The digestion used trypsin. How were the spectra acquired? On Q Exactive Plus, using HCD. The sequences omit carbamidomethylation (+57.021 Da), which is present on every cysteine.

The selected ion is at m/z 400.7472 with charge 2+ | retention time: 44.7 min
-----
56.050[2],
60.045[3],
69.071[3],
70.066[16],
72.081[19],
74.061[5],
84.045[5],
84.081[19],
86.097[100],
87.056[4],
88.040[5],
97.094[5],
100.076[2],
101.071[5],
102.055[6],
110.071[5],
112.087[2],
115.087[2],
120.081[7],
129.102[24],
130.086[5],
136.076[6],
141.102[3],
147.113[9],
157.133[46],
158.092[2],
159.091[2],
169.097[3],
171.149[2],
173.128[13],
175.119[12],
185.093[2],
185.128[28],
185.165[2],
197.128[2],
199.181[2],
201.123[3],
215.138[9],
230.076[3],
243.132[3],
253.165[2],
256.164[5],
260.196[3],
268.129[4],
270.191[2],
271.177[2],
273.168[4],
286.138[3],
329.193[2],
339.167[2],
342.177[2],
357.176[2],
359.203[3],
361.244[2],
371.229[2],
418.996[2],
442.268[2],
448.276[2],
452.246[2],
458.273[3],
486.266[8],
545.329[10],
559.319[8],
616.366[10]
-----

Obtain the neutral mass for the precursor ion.
In daltons, 799.480, from (m/z − 1.00728) × 2.

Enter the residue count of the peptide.
The peptide is 8 residues long.

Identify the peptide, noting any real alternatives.
ALAPSTIK, probability 99%

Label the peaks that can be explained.
86.097 (imm. L/I); 157.133 (a2); 185.128 (b2); 129.102 (y1-H2O); 84.081 (imm. K-NH3); 70.066 (imm. P); 616.366 (y6); 545.329 (y5); 147.113 (y1); 215.138 (internal-TI); 74.061 (imm. T); 256.164 (b3); 130.086 (y1-NH3); 273.168 (y5^2); 268.129 (internal-PST-H2O); 169.097 (internal-AP); 260.196 (y2); 60.045 (imm. S); 141.102 (internal-AP-CO); 286.138 (internal-PST); 185.093 (internal-PS); 361.244 (y3); 197.128 (internal-TI-H2O); 357.176 (internal-APST); 448.276 (y4)

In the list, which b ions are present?
b2 and b3.

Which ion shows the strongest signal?
That's imm. L/I at m/z 86.097, in other words the immonium ion of leucine or isoleucine.

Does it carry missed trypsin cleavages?
Count: 0.